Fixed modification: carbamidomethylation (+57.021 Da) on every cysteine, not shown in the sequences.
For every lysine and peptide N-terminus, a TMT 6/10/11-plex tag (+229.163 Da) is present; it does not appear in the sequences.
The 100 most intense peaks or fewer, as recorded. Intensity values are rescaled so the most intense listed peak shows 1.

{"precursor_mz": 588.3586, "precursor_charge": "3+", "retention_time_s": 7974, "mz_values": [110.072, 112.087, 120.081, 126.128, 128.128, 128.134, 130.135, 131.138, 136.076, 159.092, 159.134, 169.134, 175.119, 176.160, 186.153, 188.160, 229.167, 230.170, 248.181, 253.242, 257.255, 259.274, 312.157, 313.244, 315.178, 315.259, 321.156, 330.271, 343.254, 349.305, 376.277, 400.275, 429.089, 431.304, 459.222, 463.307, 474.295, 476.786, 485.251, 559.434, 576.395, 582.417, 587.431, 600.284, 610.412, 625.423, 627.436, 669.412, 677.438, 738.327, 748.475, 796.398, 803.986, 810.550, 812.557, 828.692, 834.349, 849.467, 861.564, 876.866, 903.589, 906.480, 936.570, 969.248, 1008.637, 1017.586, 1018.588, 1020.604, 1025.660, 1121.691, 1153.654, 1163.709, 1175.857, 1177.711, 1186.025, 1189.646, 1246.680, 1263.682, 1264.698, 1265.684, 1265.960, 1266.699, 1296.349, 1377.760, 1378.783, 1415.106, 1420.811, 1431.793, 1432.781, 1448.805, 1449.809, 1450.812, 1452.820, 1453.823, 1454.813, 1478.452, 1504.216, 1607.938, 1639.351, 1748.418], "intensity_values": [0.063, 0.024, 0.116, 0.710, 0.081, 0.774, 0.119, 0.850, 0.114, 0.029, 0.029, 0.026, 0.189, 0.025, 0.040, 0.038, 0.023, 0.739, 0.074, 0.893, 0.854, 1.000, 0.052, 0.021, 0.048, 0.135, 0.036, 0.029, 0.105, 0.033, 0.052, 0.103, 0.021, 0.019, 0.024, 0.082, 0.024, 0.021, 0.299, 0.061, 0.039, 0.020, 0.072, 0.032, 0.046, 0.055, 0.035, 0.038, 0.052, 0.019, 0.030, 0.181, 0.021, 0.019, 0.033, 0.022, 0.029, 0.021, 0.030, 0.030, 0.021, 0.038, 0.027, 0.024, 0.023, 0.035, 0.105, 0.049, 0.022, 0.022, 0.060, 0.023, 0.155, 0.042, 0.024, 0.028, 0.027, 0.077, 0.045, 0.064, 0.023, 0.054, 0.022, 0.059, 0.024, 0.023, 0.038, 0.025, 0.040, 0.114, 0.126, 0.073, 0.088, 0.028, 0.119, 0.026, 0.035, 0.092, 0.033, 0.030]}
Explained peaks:
  175.119 y1 +R
  485.251 y3 +FY
  796.398 y6 +PVD
  1153.654 y7 +K
  1420.811 y10 +GPI
  343.254 b1 +I
  400.275 b2 +G
  610.412 b4 +PI
  321.156 y2-NH3
  315.259 a1
  582.417 a4
  112.087 R-NH3 immonium
  120.081 F immonium
  136.076 Y immonium
  230.170 whole tag
  126.128 reporter
  128.128 reporter
  128.134 reporter
  130.135 reporter
  131.138 reporter
Sequences that fit:
1. IGPIKPVDFYR, 99%
Mods: only the fixed ones
Chemical formula: C79[13C]8H137N17[15N]2O19
Calculated monoisotopic mass: 1762.0547 Da
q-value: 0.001
Protein match: Bleomycin hydrolase (MGAL_10B074276, A0A8B6C004)
Precursor neutral mass: 1762.054 Da
Residues whose order the peaks leave open: P3-I4, P6-D8, F9-Y10

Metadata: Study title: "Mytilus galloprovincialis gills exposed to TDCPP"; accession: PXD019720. This one is from Mytilus galloprovincialis. Sample conditions: run type: fraction series; material: gills; mixed conditions: control, solvent control (acetone) and TDCPP 10 µg/L at 7 and 28 days; extract: high pH reversed-phase peptide fraction; fraction: fraction 8. Protease: trypsin. Mass spectrometer: LTQ Orbitrap Elite.